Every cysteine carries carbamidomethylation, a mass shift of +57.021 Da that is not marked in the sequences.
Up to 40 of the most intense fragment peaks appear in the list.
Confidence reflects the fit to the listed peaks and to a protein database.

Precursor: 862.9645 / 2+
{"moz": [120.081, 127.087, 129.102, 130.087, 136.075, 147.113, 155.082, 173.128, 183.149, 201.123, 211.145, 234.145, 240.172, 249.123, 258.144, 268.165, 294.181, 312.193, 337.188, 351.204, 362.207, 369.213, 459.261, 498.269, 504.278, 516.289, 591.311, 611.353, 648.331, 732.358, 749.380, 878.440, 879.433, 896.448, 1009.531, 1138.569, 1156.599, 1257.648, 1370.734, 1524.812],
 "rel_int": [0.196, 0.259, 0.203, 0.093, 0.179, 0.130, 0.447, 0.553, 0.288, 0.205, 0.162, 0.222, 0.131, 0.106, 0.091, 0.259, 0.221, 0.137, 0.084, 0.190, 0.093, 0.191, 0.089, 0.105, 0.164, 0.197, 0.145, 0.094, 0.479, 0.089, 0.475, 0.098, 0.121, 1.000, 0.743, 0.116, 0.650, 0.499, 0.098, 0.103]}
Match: SIGPLTFIFTGSGNVSK - 99%
Modifications: none | Precursor error: -0.0 ppm | Share of listed intensity explained: 88% | Bonds covered: 13 of 16 | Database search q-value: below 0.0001 | Precursor neutral mass: 1723.914 Da | Residues the ladder does not order: S1-I2, G13-V15
What each peak is:
y1	147.113
y2	234.145
y5	504.278
y6	591.311
y7	648.331
y8	749.380
y9	896.448
y10	1009.531
y11	1156.599
y12	1257.648
y13	1370.734
y15	1524.812
b2	201.123
b3	258.144
y1-H2O	129.102
y1-NH3	130.087
y8-NH3	732.358
y9-H2O	878.440
b4-H2O	337.188
a2	173.128
int(GP-CO)	127.087
int(GP)	155.082
int(PL-CO)	183.149
int(PL)	211.145
int(TF)	249.123
int(IGP)	268.165
int(PLT-H2O)	294.181
int(PLT)	312.193
int(LTF)	362.207
int(GPLT)	369.213
int(PLTF)	459.261
immonium F	120.081

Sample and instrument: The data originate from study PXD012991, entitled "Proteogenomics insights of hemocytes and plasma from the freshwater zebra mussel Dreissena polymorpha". The sample is from Dreissena polymorpha. The peptides come from proteins digested with trypsin. MS used: Q Exactive.